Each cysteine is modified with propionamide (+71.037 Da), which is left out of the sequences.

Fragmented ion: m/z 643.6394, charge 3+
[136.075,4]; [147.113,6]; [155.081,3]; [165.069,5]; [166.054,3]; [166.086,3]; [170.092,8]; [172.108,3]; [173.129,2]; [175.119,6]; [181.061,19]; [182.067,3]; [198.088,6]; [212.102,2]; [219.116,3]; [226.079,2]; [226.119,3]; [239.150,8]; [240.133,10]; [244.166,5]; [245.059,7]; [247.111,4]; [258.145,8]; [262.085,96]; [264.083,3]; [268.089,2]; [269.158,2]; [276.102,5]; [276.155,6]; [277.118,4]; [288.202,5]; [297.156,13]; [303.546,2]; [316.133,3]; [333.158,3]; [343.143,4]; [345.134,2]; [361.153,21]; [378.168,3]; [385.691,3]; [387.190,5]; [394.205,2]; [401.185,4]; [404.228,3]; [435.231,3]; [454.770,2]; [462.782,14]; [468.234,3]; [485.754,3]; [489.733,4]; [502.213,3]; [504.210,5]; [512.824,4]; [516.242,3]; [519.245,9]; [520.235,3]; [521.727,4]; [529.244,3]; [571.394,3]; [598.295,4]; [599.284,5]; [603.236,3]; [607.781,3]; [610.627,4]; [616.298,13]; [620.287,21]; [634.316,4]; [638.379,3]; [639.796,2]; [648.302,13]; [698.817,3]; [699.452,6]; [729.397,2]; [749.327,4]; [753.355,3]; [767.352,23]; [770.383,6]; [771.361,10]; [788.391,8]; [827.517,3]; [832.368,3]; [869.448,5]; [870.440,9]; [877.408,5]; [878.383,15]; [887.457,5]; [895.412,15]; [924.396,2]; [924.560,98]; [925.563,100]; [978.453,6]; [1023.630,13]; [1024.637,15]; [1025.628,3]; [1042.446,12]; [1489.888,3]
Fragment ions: 767.352 is y6+; 620.287 is y5+; 878.383 is y7-NH3+; 895.412 is y7+; 648.302 is y11++; 616.298 is y11-CH4SO++; 1042.446 is y8+; 240.133 is b2-NH3+; 771.361 is b7-NH3+; 519.245 is y4+; 870.440 is b8-NH3+; 239.150 is b2-H2O+; 258.145 is y2-H2O+; 788.391 is b7+; 147.113 is y1+; 770.383 is b7-H2O+; 276.155 is y2+; 978.453 is y8-CH4SO+; 877.408 is y7-H2O+; 387.190 is y3-H2O+; 887.457 is b8+; 869.448 is b8-H2O+; 521.727 is y8++; 401.185 is PGVM[Oxidation] internal; 634.316 is b5+; 435.231 is b8-H2O++; 516.242 is b4-NH3+; 698.817 is y12++; 385.691 is b7-H2O++; 529.244 is PGVM[Oxidation]Q internal; 404.228 is b3+; 502.213 is y4-NH3+
Proposed sequence: QKFETPGVM[Oxidation]QFTNEEK
Match confidence: very high
Modified residues: oxidation on M9; Molecular formula: C84H129N21O29S; Theoretical neutral mass: 1927.8986 Da; Matched intensity: 30%; Backbone bonds with an ion: 11 of 15; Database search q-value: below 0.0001; Observed mass: 1927.896 Da; Residues the ladder does not order: Q1-F3, P6-G7, N13-E14
Further peaks fit a co-eluting peptide: NM[Oxidation]VPQQALVIR/2 at m/z 642.86, with 175.119 is y1+; 262.085 is b2+; 288.202 is y2+; 361.153 is b3+; 571.394 is y5+; 699.452 is y6+; 924.560 is y8+; 1023.630 is y9+

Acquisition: The sample was taken from Bos taurus. Sample conditions: strain: German Holstein; material: kidney cortex and medulla; medium: total mixed ration, 15% crude protein. Proteins were subjected to digestion with trypsin. MS/MS acquired on Q Exactive HF.